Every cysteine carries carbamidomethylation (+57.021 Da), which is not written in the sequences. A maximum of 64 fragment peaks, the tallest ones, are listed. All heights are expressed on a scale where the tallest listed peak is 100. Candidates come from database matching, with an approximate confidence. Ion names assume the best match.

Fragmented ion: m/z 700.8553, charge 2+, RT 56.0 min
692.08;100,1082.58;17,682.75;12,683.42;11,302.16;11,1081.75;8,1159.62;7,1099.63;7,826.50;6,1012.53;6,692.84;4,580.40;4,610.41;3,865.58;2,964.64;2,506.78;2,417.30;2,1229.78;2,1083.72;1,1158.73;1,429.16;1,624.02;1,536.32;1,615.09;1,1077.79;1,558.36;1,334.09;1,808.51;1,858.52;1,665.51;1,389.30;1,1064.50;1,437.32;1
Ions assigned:
y2 +FK[Label:13C(6)15N(2)] 302.16
y3 +D 417.30
y5 +GK[Label:13C(6)15N(2)] 610.41
y7 +SE 826.50
y9 +GE 1012.53
y10 +F 1159.62
y10^2 580.40
b3 +QLF 389.30
b10 1099.63
y7-18 808.51
b10-18 1081.75
b10-17 1082.58
precursor-18^2 692.08
b10-17 13C 1083.72
Best match: QLFGESEGK[Label:13C(6)15N(2)]DFK[Label:13C(6)15N(2)], almost certain, 99%
Molecular formula: C50[13C]12H93N11[15N]4O21
Share of listed intensity explained: 78%
Bond coverage: 6 of 11
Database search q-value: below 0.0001

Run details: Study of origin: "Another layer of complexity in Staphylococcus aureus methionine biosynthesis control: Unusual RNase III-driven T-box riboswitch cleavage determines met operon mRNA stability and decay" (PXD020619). Material from Staphylococcus aureus subsp. aureus str. Newman was analysed. The protease used was trypsin. Tandem mass spectra were obtained by CID. Fragment masses are of low resolution, good to about 0.5 m/z.